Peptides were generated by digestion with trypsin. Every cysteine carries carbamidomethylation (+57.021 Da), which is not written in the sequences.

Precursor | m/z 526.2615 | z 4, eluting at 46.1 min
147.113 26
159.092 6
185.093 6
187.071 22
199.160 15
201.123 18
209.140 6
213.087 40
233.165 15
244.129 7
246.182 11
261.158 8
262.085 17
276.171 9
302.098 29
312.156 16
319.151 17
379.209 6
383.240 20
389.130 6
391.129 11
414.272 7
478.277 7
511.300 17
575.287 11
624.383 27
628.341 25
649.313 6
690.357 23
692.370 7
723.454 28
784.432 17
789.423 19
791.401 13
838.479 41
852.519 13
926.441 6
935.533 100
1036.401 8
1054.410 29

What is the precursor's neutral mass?
Taking the proton mass 1.00728 off the m/z and then multiplying by 4 gives 2101.017 Da.

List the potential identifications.
FKTCESGEDLPDVLQHVK
Confidence in the match: 0.99

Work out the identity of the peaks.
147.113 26 y(1)
159.092 6 ?
185.093 6 internal PD-CO
187.071 22 internal GE
199.160 15 ?
201.123 18 ?
209.140 6 ?
213.087 40 internal PD
233.165 15 ?
244.129 7 ?
246.182 11 y(2)
261.158 8 ?
262.085 17 internal TC
276.171 9 b(2)
302.098 29 internal GED
312.156 16 internal PDV
319.151 17 ?
379.209 6 internal LQH
383.240 20 y(3)
389.130 6 internal SGED
391.129 11 internal TCE
414.272 7 ?
478.277 7 internal VLQH
511.300 17 y(4)
575.287 11 ?
624.383 27 y(5)
628.341 25 ?
649.313 6 ?
690.357 23 internal PDVLQH
692.370 7 ?
723.454 28 y(6)
784.432 17 ?
789.423 19 ?
791.401 13 ?
838.479 41 y(7)
852.519 13 ?
926.441 6 ?
935.533 100 y(8)
1036.401 8 b(9)-H2O
1054.410 29 b(9)

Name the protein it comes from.
Prolyl endopeptidase (W8GKU3), residues 157 to 174.

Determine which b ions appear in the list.
b2 and b9.

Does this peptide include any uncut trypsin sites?
It contains 1, located after K2.

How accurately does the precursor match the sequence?
The theoretical value, m/z 526.2610, yields a relative error of +0.9 ppm.